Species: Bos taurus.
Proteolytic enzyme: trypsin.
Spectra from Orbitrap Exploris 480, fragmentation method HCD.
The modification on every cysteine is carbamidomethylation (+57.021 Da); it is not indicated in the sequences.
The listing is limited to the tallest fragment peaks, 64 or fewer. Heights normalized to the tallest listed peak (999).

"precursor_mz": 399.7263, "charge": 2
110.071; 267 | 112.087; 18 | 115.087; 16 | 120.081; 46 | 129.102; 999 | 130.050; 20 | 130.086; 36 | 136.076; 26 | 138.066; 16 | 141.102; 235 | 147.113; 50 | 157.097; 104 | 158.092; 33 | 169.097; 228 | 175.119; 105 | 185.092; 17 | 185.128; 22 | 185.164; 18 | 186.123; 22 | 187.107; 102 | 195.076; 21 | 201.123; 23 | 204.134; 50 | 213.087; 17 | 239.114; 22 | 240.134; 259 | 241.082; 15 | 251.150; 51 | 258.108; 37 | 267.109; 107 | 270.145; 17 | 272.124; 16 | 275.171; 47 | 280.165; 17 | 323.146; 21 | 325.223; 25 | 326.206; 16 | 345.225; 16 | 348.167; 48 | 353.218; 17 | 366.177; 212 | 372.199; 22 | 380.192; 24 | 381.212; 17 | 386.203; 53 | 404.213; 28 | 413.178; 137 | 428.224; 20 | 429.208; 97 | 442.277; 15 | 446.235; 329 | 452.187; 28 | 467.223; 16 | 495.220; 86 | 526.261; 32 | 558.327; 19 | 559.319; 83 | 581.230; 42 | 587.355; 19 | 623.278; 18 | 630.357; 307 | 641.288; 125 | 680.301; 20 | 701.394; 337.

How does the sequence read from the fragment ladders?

Precursor m/z 399.7263 at 2+ works out to 797.438 Da neutral mass.

The y-ion series, read from the C-terminus, with a start of 19.018 (water plus a proton):
y1 175.119: +156.101 = R
y? 446.235: +271.116 = tentatively D + R, order unknown
y? 559.319: +113.084 = L/I
y? 630.357: +71.038 = A
y? 701.394: +71.037 = A
What is left from the last y ion to MH+: 97.05 = P

b ladder from the N-terminus, baseline proton = 1.007:
b2 169.097: +168.090 = tentatively A + P, order unknown
b3 240.134: +71.037 = A
b4 353.218: +113.084 = L/I

Together the steps give PAAL[gap 271.116]R, with each open stretch written as its mass. Read L as L or I.

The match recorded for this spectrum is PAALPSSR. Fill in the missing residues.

The gap of 271.116 is PSS, calculated 271.117.
Peptide mass: 797.440 Da (calculated).

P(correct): 99%
Fragment assignments: 175.12 y1 | 446.24 y4 | 559.32 y5 | 280.17 y5(2+) | 630.36 y6 | 701.39 y7 | 169.10 b2 | 240.13 b3 | 353.22 b4 | 158.09 y1-NH3 | 428.22 y4-H2O | 429.21 y4-NH3 | 141.10 a2 | 325.22 a4 | 272.12 PSS internal | 112.09 Imm-R-NH3